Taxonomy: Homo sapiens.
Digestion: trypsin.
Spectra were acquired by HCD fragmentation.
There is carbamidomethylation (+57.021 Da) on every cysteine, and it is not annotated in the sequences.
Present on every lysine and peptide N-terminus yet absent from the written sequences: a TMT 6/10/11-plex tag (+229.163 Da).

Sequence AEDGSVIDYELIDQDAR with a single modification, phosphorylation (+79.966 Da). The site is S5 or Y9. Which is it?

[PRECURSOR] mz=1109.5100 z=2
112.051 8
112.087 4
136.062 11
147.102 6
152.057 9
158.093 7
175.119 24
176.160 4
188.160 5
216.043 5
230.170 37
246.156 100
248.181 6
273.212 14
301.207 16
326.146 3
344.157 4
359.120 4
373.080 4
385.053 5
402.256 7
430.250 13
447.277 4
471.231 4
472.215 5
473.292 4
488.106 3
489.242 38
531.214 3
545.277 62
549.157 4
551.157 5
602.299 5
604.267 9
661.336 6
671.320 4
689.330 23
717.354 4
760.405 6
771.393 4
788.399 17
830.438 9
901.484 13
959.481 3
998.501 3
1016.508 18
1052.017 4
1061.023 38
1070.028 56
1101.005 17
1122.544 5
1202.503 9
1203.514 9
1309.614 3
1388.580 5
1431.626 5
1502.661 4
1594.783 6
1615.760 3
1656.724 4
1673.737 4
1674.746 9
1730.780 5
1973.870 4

b_5 at 689.330, b_7 at 901.484 and b_8 at 1016.508 will fit Y9 but will not fit S5. Localized to Y9: AEDGSVIDY[+79.9663]ELIDQDAR.

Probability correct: 99%
Matched peaks:
  246.156 y_2
  545.277 b_3
  489.242 y_4
  230.170 intact tag
  175.119 y_1
  689.330 b_5
  1016.508 b_8
  788.399 b_6
  1101.005 p-NH3++
  301.207 b_1
  273.212 a_1
  430.250 b_2
  901.484 b_7
  1203.514 y_9 isotope
  830.438 y_7
  1202.503 y_9
  604.267 y_5
  402.256 a_2
  158.093 y_1-NH3
  760.405 a_6
  661.336 a_5
  1388.580 b_10
  602.299 b_4
  472.215 y_4-NH3
  216.043 Imm-Y(ph)
  1656.724 y_14-NH3
  671.320 b_5-H2O
  471.231 y_4-H2O
  344.157 y_3-NH3
  373.080 internal-Y[+79.9663]E
  112.087 Imm-R-NH3
  717.354 y_6
  359.120 internal-DQD
  1673.737 y_14
  998.501 b_8-H2O
  488.106 internal-DY[+79.9663]E
  959.481 y_8